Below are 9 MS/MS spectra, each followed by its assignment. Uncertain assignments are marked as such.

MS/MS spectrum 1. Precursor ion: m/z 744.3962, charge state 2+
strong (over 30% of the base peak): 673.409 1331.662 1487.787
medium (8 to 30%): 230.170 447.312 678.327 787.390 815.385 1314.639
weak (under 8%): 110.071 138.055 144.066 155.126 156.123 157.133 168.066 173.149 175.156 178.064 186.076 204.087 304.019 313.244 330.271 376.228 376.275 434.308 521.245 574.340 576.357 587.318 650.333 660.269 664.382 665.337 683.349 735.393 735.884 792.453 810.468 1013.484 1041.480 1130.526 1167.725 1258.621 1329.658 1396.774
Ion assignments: y(1) at 376.28; y(2) at 447.31; y(3) at 576.36; y(4) at 673.41; y(5) at 810.47; y(6) at 1167.73; y(7)++ at 664.38; b(3) at 678.33; b(4) at 815.39; b(6) at 1041.48; b(6)++ at 521.25; y(5)-H2O at 792.45; a(3) at 650.33; a(4) at 787.39; a(6) at 1013.48; prec-H2O++ at 735.39; prec-NH3++ at 735.88; prec at 1487.79; immonium H at 110.07; intact tag at 230.17
Matches:
* C[Carbamidomethyl]C[Carbamidomethyl]K[TMT6plex]HPEAK[TMT6plex] | 0.99
Source protein: Albumin (ALB, P02768)

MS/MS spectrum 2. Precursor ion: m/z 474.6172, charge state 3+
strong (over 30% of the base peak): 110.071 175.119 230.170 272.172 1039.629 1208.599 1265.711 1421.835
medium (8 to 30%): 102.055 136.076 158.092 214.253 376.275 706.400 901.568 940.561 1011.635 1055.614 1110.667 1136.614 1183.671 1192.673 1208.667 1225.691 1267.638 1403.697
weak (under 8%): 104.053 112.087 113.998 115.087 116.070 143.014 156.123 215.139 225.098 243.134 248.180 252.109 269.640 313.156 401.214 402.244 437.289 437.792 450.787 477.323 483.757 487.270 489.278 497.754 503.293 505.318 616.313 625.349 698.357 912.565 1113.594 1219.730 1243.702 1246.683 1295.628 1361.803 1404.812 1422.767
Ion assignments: y(1) at 175.12; y(6) at 698.36; y(7) at 1055.61; b(4) at 940.56; b(5) at 1039.63; b(6) at 1110.67; y(1)-NH3 at 158.09; a(4) at 912.57; a(5) at 1011.64; prec at 1421.84; immonium E at 102.06; immonium H at 110.07; immonium R-NH3 at 112.09; intact tag at 230.17
Matches:
* [TMT6plex]-HK[TMT6plex]SEVAHR | 0.99
Source protein: Albumin (ALB, P02768)

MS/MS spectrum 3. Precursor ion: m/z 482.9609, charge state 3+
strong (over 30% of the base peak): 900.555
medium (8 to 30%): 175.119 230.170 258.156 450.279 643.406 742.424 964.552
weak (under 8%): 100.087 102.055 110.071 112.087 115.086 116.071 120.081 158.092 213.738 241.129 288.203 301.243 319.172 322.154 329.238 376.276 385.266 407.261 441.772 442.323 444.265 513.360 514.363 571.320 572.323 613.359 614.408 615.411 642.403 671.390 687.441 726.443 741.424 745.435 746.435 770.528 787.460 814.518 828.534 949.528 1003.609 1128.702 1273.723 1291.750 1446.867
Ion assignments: y(1) at 175.12; y(3) at 319.17; y(7) at 1003.61; b(1) at 329.24; b(2) at 444.27; b(6) at 1128.70; y(1)-NH3 at 158.09; a(1) at 301.24; prec at 1446.87; immonium R-NH3 at 112.09; intact tag at 230.17
Matches:
* [TMT6plex]-VDVLK[TMT6plex]DSGR | 0.50
* something else | 0.50

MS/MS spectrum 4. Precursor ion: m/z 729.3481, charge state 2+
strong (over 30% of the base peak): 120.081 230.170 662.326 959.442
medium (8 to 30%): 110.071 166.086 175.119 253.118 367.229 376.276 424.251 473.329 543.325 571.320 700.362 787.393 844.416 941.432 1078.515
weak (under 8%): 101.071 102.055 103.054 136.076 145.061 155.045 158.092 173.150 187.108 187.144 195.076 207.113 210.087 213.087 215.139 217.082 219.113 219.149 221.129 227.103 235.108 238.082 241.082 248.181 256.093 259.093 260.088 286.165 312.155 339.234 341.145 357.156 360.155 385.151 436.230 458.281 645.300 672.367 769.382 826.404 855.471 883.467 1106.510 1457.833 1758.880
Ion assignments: y(1) at 166.09; y(2) at 253.12; b(1) at 367.23; b(2) at 424.25; b(3) at 571.32; b(4) at 700.36; b(5) at 787.39; b(6) at 844.42; b(7) at 959.44; b(8) at 1106.51; y(2)-H2O at 235.11; b(5)-H2O at 769.38; b(6)-H2O at 826.40; b(7)-H2O at 941.43; a(1) at 339.23; a(3) at 543.33; a(4) at 672.37; a(8) at 1078.52; int SG at 145.06; int VS at 187.11; int ES at 217.08; int SGD at 260.09; immonium E at 102.06; immonium H at 110.07; immonium F at 120.08; intact tag at 230.17
Matches:
* [TMT6plex]-HGFESGDFVSF | 0.99
Source protein: Ubiquitin-like modifier-activating enzyme 1 (UBA1, P22314)

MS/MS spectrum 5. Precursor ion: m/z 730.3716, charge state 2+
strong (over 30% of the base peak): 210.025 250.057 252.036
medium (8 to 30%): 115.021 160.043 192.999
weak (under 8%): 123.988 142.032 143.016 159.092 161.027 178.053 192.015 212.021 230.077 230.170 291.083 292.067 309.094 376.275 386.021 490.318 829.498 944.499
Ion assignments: y(1) at 376.28; y(2) at 490.32; y(5) at 829.50; b(2) at 230.08; immonium W at 159.09; intact tag at 230.17
Matches:
* NDWTNPEINK[TMT6plex] | 0.80
* something else | 0.20

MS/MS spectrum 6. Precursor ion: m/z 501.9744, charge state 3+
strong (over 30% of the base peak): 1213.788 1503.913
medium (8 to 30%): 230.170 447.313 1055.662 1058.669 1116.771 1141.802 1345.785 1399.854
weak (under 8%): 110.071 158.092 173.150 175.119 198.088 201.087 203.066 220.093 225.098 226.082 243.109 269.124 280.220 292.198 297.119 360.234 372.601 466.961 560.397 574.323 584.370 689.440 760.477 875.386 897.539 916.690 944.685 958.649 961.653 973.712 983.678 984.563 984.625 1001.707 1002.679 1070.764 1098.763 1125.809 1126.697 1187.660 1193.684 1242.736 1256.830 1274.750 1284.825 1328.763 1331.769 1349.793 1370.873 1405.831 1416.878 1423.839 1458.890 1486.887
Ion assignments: y(2) at 220.09; b(2) at 944.69; b(3) at 1001.71; b(4) at 1098.76; b(5) at 1213.79; b(6) at 1284.83; y(2)-NH3 at 203.07; a(2) at 916.69; a(3) at 973.71; a(4) at 1070.76; a(6) at 1256.83; prec at 1503.91; intact tag at 230.17
Matches:
* [TMT6plex]-K[TMT6plex]K[TMT6plex]GPN[Deamidated]ANS | 0.90
Source protein: Ubiquitin-like FUBI-ribosomal protein eS30 fusion protein (FAU, P62861)

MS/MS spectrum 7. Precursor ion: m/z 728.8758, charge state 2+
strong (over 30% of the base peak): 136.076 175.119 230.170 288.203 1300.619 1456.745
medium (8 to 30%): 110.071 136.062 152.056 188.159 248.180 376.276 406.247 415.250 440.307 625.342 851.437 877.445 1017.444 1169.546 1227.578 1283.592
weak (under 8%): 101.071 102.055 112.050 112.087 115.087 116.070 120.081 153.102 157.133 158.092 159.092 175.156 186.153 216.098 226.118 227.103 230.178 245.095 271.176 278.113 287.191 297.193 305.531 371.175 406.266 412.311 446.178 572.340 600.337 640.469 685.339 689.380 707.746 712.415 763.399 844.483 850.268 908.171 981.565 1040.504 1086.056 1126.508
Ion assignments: y(1) at 175.12; y(2) at 288.20; y(7) at 1017.44; b(2) at 440.31; b(3) at 600.34; b(4) at 763.40; b(5) at 877.45; b(6) at 1040.50; b(7) at 1169.55; y(1)-NH3 at 158.09; y(2)-NH3 at 271.18; a(2) at 412.31; a(3) at 572.34; prec at 1456.75; immonium E at 102.06; immonium R-NH3 at 112.09; immonium Y at 136.08; intact tag at 230.17
Matches:
* [TMT6plex]-PIC[Carbamidomethyl]YNYEIR | 0.99
Source protein: Mucin-5AC (MUC5AC, P98088)

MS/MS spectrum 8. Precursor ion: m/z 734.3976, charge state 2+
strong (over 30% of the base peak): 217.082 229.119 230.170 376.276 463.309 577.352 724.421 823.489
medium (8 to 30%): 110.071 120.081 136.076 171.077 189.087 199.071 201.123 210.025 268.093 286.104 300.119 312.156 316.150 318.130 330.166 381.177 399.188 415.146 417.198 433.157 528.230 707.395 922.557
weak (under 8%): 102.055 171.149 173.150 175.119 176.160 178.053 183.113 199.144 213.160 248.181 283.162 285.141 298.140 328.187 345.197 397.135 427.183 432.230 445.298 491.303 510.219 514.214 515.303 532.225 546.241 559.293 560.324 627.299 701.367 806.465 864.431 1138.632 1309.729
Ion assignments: y(1) at 376.28; y(2) at 463.31; y(3) at 577.35; y(4) at 724.42; y(5) at 823.49; y(6) at 922.56; y(8) at 1138.63; b(2) at 229.12; b(3) at 330.17; b(4) at 417.20; b(5) at 546.24; y(2)-H2O at 445.30; y(3)-NH3 at 560.32; y(4)-NH3 at 707.40; y(5)-NH3 at 806.47; b(3)-H2O at 312.16; b(4)-H2O at 399.19; b(5)-H2O at 528.23; b(6)-H2O at 627.30; a(2) at 201.12; int TS-H2O at 171.08; int VV-CO at 171.15; int TS at 189.09; int DT-H2O at 199.07; int VV at 199.14; int DT at 217.08; int SEV-H2O at 298.14; int TSE-H2O at 300.12; int SEV at 316.15; int TSE at 318.13; int EVV at 328.19; int DTSE at 433.16; immonium E at 102.06; immonium F at 120.08; intact tag at 230.17
Matches:
* LDTSEVVFNSK[TMT6plex] | 0.99
Source protein: Galectin-7 (LGALS7, P47929)

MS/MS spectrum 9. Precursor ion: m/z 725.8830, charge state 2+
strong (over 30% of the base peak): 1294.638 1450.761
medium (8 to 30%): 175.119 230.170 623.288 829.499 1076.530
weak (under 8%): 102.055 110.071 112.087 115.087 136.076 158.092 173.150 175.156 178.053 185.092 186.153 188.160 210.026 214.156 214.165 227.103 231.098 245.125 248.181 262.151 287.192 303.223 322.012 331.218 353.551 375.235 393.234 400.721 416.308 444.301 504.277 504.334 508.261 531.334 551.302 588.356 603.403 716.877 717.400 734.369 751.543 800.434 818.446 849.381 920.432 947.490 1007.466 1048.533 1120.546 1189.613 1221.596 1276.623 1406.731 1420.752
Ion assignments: y(1) at 175.12; y(2) at 262.15; y(3) at 375.24; y(4) at 504.28; y(6) at 734.37; y(8) at 920.43; y(9) at 1007.47; y(10) at 1120.55; b(1) at 331.22; b(2) at 444.30; b(3) at 531.33; b(4) at 588.36; b(5) at 717.40; b(6) at 818.45; b(7) at 947.49; b(8) at 1076.53; b(9) at 1189.61; y(1)-NH3 at 158.09; y(2)-NH3 at 245.13; b(6)-H2O at 800.43; a(1) at 303.22; a(2) at 416.31; a(8) at 1048.53; prec-H2O++ at 716.88; prec at 1450.76; immonium E at 102.06; immonium R-NH3 at 112.09; intact tag at 230.17
Matches:
* [TMT6plex]-TLSGETEELSR | 0.99
Source protein: Calmodulin-regulated spectrin-associated protein 3 (CAMSAP3, Q9P1Y5)

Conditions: Organism(s): Homo sapiens. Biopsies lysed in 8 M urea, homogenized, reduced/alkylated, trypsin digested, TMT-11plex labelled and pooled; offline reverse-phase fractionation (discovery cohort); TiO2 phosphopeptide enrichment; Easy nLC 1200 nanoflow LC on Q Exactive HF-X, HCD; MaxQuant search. Protease used: trypsin. Instrument used: Q Exactive HF-X. Where isotope peaks gave a fragment's charge, it was converted to its singly charged m/z.